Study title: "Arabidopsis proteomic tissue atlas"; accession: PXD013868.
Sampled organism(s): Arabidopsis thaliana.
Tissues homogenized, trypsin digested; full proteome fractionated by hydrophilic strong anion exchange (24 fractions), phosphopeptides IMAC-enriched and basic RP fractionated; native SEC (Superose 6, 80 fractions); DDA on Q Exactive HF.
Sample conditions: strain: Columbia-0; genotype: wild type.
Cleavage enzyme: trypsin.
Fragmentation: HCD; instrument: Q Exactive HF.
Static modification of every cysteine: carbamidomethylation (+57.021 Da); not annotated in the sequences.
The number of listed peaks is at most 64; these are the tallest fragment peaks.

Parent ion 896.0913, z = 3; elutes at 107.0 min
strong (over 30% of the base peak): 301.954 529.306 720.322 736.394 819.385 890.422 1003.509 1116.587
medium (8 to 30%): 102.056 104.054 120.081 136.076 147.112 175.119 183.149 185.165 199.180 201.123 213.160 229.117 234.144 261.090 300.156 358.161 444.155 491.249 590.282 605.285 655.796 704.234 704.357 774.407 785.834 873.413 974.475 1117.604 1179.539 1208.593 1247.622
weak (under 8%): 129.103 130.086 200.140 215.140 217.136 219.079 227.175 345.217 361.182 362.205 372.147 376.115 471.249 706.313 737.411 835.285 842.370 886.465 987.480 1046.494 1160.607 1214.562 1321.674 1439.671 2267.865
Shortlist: {"LGLHVSEPCADMEMIIADVNEQSK": 0.99}
Mods: only the fixed ones
Formula: C112H184N30O40S3
Calculated monoisotopic mass: 2685.2448 Da
Precursor mass error: +2.7 ppm
Matched intensity: 62%
Bonds covered: 14 of 23
Residues whose order the peaks leave open: L1-E7, P8-D11
Ions assigned:
- 102.056: E immonium
- 104.054: M immonium
- 129.103: y(1)-H2O
- 130.086: y(1)-NH3
- 147.112: y(1)
- 199.180: internal II-CO
- 227.175: internal II
- 234.144: y(2)
- 261.090: internal ME
- 300.156: internal IAD
- 362.205: y(3)
- 376.115: internal DME
- 444.155: internal PCAD
- 491.249: y(4)
- 590.282: b(11)²⁺
- 605.285: y(5)
- 655.796: b(12)²⁺
- 704.234: internal PCADME
- 704.357: y(6)
- 720.322: b(13)²⁺
- 736.394: b(7)
- 785.834: b(14)²⁺
- 819.385: y(7)
- 842.370: b(15)²⁺
- 890.422: y(8)
- 1003.509: y(9)
- 1046.494: b(10)-H2O
- 1116.587: y(10)
- 1179.539: b(11)
- 1247.622: y(11)